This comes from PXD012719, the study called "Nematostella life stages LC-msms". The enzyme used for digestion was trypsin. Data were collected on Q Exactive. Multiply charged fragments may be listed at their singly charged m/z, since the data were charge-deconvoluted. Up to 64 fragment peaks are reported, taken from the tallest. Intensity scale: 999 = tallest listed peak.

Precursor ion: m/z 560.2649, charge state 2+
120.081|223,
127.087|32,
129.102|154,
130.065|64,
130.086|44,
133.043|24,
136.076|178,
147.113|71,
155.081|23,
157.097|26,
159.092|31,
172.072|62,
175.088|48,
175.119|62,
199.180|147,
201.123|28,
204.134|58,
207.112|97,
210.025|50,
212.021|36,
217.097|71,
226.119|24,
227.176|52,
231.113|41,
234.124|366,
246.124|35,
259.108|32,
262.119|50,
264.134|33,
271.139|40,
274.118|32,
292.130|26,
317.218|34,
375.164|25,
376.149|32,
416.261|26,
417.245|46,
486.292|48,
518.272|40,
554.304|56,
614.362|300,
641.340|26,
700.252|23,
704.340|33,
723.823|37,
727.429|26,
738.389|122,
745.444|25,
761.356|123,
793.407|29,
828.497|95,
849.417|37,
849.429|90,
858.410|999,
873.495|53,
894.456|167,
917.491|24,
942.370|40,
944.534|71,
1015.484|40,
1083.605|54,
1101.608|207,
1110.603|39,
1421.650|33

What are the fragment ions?
147.113 y1 +K; 518.272 y5; 704.340 y7 +GE; 761.356 y8 +G; 858.410 y9 +P; 262.119 b2 +NF; 129.102 y1-H2O; 130.086 y1-NH3; 201.123 y2-NH3; 234.124 a2; 120.081 imm. F; 159.092 imm. W

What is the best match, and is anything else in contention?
{"NFPGGEWGGAK": "99%"}